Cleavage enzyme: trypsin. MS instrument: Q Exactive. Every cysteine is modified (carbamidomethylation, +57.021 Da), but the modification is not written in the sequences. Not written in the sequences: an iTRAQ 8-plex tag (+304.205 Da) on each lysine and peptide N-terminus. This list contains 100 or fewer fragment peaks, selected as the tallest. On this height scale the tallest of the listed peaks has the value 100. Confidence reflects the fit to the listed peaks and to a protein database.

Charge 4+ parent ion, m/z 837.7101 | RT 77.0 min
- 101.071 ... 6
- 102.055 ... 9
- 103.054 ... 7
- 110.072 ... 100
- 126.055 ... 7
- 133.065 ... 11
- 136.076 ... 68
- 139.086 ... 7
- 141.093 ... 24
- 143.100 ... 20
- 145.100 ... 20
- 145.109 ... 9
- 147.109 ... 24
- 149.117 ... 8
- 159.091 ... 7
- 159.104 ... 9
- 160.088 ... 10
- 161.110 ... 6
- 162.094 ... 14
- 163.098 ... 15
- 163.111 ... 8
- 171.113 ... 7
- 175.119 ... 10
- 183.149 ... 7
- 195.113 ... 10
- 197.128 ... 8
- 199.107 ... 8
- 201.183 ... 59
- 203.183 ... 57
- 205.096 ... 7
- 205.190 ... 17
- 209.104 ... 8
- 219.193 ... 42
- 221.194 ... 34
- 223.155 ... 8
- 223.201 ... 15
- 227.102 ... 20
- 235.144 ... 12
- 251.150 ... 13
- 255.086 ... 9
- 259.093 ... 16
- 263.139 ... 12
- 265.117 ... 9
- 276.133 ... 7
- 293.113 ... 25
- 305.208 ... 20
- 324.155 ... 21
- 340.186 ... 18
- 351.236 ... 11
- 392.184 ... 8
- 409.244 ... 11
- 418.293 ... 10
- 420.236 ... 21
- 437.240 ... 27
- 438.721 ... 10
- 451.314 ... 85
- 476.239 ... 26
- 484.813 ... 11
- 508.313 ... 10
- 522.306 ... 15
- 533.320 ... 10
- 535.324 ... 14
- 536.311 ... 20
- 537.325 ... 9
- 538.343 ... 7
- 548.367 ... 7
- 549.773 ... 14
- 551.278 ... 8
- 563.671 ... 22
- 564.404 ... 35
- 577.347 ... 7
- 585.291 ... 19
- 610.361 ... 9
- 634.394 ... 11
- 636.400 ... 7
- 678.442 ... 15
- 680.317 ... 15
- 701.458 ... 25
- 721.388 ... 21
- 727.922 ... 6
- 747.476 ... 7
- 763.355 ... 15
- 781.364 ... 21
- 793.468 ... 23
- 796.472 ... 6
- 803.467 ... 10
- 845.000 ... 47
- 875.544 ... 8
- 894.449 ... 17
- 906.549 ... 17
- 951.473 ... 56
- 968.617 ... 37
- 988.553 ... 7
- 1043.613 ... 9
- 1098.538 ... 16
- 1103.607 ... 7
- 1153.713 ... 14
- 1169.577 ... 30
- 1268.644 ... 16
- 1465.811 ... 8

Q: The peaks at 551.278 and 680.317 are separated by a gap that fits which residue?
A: The gap equals 129.039 and corresponds to glutamate (E), which has a residue mass of 129.043.

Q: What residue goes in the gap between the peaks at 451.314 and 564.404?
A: The difference is 113.090, which corresponds to leucine or isoleucine (L/I), residue mass 113.084.

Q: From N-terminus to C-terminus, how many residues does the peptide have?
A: 25 residues.

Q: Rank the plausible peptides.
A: DMETIGFAVYEVPPELVGQPAVHLK
Assignment confidence: 0.99

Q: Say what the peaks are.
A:
110.072: immonium H
451.314: y1
136.076: immonium Y
951.473: b6
845.000: y13++
968.617: y6
564.404: y2
1169.577: b8
437.240: internal-PPEL
701.458: y3
563.671: y13+++
324.155: internal-PPE
781.364: b4
420.236: b1
340.186: internal-PEL
894.449: b5
1098.538: b7
1268.644: b9
763.355: b4-H2O
680.317: b3
1153.713: y8
351.236: y3++
484.813: y6++
102.055: immonium E
551.278: b2
276.133: internal-GFA
577.347: y8++
796.472: y12++
101.071: immonium Q

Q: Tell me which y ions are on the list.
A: y1, y2, y3, y6, y8, y12 and y13.

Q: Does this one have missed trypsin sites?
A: No missed cleavages.